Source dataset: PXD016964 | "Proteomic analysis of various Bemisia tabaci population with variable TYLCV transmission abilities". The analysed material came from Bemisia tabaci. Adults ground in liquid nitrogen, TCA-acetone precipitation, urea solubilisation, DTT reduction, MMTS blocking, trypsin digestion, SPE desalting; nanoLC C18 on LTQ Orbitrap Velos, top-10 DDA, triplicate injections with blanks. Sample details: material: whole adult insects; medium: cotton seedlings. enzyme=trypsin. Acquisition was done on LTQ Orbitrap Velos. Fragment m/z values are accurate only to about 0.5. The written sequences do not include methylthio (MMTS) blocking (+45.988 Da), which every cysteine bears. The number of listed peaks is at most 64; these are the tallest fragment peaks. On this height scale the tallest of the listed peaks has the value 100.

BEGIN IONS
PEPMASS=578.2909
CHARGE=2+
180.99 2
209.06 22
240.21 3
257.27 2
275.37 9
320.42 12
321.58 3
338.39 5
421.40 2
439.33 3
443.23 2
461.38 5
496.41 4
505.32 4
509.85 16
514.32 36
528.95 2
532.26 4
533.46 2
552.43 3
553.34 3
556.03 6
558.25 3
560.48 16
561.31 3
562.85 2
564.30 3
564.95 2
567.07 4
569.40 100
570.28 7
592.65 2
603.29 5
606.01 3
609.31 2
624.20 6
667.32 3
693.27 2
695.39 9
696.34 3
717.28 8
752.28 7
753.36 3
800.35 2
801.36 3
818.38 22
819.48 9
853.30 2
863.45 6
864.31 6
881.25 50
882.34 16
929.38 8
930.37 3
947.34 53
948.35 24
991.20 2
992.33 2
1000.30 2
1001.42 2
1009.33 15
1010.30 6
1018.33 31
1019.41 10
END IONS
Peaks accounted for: y2 +KK 275.37, y4 +GE 461.38, y5 +A 532.26, y6 +A 603.29, y7 +N 717.28, y8 +T 818.38, y9 +E 947.34, y10 +A 1018.33, y10^2 509.85, b2 +HA 209.06, b5 +ETN 553.34, b6 +A 624.20, b7 +A 695.39, b8 +G 752.28, b9 +E 881.25, b10 +K 1009.33, y4-H2O 443.23, y8-H2O 800.35, y8-NH3 801.36, y9-H2O 929.38, y10-NH3 1001.42, a2 180.99, a9 853.30, parent-H2O^2 569.40, y5+i 533.46, b7+i 696.34, b8+i 753.36, y8+i 819.48, b9+i 882.34, y9+i 948.35, b10+i 1010.30, y10+i 1019.41
Best hit: HAETNAAGEKK (high, 99%)
Elemental formula: C47H78N16O18 | Theoretical neutral mass: 1154.5680 Da | Error: -0.7 ppm | Share of listed intensity explained: 74% | Cleavages seen: 10 of 10 | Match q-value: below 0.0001 | From protein: Gelsolin-like domain-containing protein (BEMITA_LOCUS9293, A0A9P0F3M5) | Organism: Bemisia tabaci | Measured neutral mass: 1154.567 Da